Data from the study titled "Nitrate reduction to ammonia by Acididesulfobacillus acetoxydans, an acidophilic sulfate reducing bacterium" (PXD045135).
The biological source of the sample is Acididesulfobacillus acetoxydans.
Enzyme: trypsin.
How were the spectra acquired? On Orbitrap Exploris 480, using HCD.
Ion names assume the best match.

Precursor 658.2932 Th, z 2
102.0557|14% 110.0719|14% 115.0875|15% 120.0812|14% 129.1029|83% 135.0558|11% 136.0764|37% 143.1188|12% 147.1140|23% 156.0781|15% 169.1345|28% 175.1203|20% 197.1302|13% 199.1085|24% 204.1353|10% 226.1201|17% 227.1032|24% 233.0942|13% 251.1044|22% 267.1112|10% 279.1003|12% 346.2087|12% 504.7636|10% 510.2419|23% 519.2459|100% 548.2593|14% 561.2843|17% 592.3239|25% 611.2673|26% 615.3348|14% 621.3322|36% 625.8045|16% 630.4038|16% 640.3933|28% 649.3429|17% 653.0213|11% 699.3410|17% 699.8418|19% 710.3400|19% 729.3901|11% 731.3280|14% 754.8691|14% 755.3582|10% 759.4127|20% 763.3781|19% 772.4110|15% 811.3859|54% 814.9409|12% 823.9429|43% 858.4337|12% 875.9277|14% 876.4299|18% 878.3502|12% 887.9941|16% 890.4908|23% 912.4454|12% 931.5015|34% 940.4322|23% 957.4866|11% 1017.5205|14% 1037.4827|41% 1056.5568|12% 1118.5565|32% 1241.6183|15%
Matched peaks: {"147.1140": "y1", "204.1353": "y2", "611.2673": "y5", "710.3400": "y6", "811.3859": "y7", "940.4322": "y8", "1037.4827": "y9", "519.2459": "y9++", "279.1003": "b2", "129.1029": "y1-H2O", "510.2419": "y9-H2O++", "251.1044": "a2", "102.0557": "E immonium", "136.0764": "Y immonium"}
Best hit: YDPETVYDEGK
P(correct): 99%
Mods: none
Elemental formula: C58H82N12O23
Error: +7.8 ppm
Intensity explained: 36%
Backbone bonds with an ion: 7 of 10
Order not fixed by the main ion series: Y1-D2, Y7-E9